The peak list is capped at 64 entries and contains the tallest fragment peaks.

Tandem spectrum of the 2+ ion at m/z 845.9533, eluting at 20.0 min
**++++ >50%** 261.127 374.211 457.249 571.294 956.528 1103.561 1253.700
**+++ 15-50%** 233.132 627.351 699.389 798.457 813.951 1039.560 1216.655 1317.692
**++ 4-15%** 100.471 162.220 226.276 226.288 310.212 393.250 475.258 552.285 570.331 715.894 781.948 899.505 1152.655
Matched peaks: 571.294: y5; 956.528: y9; 374.211: b3; 261.127: b2; 457.249: b4-H2O; 1103.561: y10; 1253.700: y12-CH4SO; 1039.560: y10-CH4SO; 233.132: a2; 1317.692: y12; 699.389: y6; 813.951: precursor-CH4SO++; 1216.655: y11; 798.457: y7; 310.212: b3-CH4SO; 715.894: y13++; 899.505: y8; 1152.655: y11-CH4SO; 552.285: y10++; 475.258: b4; 570.331: b5-H2O
Shortlist:
1. M[Oxidation]LITIM[Oxidation]GTVKPNANR	99%
Mods: oxidation on M1 and oxidation on M6
Monoisotopic mass: 1689.8906 Da
Explained intensity: 90%
Backbone bonds with an ion: 9 of 14
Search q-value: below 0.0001
Measured neutral mass: 1689.892 Da

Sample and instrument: This one is from Mus musculus. Conditions of this sample: strain: NIH3T3; material: cell lysate; extract: biotinylated 20(S)-hydroxycholesterol probe pulldown. The proteins had been digested by trypsin. How were the ions fragmented? By HCD.